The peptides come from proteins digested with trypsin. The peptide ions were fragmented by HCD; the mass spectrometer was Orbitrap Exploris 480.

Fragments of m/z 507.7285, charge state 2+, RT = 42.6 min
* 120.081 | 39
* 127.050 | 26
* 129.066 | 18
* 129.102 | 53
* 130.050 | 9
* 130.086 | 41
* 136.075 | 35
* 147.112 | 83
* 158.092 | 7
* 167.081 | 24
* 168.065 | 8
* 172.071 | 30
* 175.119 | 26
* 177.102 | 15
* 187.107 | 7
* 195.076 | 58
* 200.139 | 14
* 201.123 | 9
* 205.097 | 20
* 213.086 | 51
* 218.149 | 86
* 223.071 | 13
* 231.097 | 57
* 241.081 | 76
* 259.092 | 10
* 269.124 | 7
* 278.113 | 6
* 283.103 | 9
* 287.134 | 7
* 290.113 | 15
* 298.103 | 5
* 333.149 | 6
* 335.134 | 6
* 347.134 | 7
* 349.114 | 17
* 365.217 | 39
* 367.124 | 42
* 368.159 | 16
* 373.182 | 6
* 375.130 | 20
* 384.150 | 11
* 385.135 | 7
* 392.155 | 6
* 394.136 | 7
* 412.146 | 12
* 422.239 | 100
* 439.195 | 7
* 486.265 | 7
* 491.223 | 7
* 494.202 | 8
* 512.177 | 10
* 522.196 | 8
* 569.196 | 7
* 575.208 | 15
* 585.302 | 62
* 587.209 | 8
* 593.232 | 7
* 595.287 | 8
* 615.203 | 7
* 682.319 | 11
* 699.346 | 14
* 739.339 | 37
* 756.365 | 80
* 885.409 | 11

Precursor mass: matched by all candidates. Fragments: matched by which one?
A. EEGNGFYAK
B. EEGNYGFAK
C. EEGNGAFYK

The answer is B. Matched b and y ions per candidate: 7 for A, 9 for B and 6 for C.

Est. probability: 99%
Annotation: 120.081: immonium F; 129.102: y1-18; 130.086: y1-17; 136.075: immonium Y; 147.112: y1; 172.071: int GN; 177.102: int GF-28; 200.139: y2-18; 201.123: y2-17; 205.097: int GF; 218.149: y2; 231.097: a2; 241.081: b2-18; 259.092: b2; 278.113: int NY; 298.103: b3-18; 335.134: int GNY; 365.217: y3; 368.159: int YGF; 392.155: int GNYG; 412.146: b4-18; 422.239: y4; 439.195: int YGFA; 575.208: b5-18; 585.302: y5; 682.319: y6-17; 699.346: y6; 739.339: y7-17; 756.365: y7; 885.409: y8